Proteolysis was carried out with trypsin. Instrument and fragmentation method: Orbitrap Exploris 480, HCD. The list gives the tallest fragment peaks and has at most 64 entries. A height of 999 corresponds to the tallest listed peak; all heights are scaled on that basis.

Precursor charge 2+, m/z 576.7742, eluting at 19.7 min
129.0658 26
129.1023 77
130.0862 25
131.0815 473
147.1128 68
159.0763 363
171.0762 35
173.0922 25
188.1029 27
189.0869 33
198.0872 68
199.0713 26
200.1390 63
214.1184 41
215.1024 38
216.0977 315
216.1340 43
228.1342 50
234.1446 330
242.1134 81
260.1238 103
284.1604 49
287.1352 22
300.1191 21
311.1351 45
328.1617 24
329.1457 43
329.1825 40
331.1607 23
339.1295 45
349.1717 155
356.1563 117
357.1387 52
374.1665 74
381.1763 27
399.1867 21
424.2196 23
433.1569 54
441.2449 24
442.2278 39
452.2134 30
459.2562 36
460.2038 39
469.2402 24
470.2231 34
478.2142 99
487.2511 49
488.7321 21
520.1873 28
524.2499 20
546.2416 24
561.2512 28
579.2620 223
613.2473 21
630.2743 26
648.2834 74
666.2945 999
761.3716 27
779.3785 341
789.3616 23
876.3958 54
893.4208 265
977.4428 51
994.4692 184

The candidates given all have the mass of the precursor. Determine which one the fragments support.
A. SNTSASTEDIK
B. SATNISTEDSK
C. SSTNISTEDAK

B fits best.

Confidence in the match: very high, 99%
Annotation:
147.11	y1
234.14	y2
349.17	y3
478.21	y4
579.26	y5
666.29	y6
779.38	y7
893.42	y8
994.47	y9
159.08	b2
260.12	b3
374.17	b4
487.25	b5
129.10	y1-H2O
130.09	y1-NH3
216.13	y2-H2O
331.16	y3-H2O
460.20	y4-H2O
561.25	y5-H2O
648.28	y6-H2O
761.37	y7-H2O
876.40	y8-NH3
977.44	y9-NH3
488.73	y9-H2O++
524.25	y10-H2O++
242.11	b3-H2O
356.16	b4-H2O
357.14	b4-NH3
469.24	b5-H2O
470.22	b5-NH3
131.08	a2
459.26	a5
171.08	ST-H2O internal
173.09	AT internal
188.10	TN-CO internal
189.09	ST internal
198.09	TN-H2O internal
200.14	NI-CO internal
216.10	TN internal
228.13	NI internal
287.14	ATN internal
329.18	TNI internal
433.16	STED internal